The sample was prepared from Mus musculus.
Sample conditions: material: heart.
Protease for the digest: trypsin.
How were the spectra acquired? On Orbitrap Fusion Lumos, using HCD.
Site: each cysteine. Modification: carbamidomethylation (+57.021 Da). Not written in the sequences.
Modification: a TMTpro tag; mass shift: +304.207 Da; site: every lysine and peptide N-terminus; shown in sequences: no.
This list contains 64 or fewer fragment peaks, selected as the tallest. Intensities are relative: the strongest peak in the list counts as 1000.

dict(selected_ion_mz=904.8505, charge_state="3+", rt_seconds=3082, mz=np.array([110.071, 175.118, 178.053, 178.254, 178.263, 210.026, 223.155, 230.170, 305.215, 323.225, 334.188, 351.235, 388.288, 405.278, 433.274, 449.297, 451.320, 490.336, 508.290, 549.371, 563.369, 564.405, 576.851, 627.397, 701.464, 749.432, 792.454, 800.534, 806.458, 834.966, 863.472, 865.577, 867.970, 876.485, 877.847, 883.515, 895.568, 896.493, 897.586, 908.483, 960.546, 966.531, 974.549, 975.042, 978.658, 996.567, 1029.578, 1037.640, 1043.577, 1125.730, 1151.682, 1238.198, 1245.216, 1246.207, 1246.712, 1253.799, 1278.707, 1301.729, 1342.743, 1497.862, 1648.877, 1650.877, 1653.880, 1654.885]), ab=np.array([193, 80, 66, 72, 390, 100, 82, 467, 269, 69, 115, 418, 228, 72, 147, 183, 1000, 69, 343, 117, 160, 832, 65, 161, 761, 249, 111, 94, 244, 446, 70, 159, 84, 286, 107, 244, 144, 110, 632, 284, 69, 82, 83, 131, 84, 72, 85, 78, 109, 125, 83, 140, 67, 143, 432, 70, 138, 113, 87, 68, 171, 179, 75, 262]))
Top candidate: QKLFQEDNGM(+15.99)PVHLK
P(correct): 0.99
Modified residues: oxidation on M10
Chemical formula: C103[13C]21H201N25[15N]6O33S
Error: +1.7 ppm
Bonds covered: 13 of 14
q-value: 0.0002
Source protein: Cytochrome c oxidase subunit 7A2, mitochondrial (Cox7a2, P48771)
Residues: 32-46
Taxon: Mus musculus
Residues whose order the peaks leave open: E6-D7
Peak assignments: 451.320 is y1+; 564.405 is y2+; 701.464 is y3+; 897.586 is y5+; 834.966 is b9++; 351.235 is y3++; 908.483 is b10++; 305.215 is cleaved tag; 749.432 is b7++; 806.458 is b8++; 883.515 is parent-CH4SO+++; 110.071 is imm(H); 449.297 is y5++; 627.397 is b5++; 563.369 is b4++; 865.577 is b2+; 433.274 is b1+; 1125.730 is b4+; 334.188 is int(PVH); 800.534 is y4+; 978.658 is b3+; 1151.682 is y8-CH4SO+; 1037.640 is y7-CH4SO+; 405.278 is a1+; 1253.799 is b5+; 1497.862 is b7+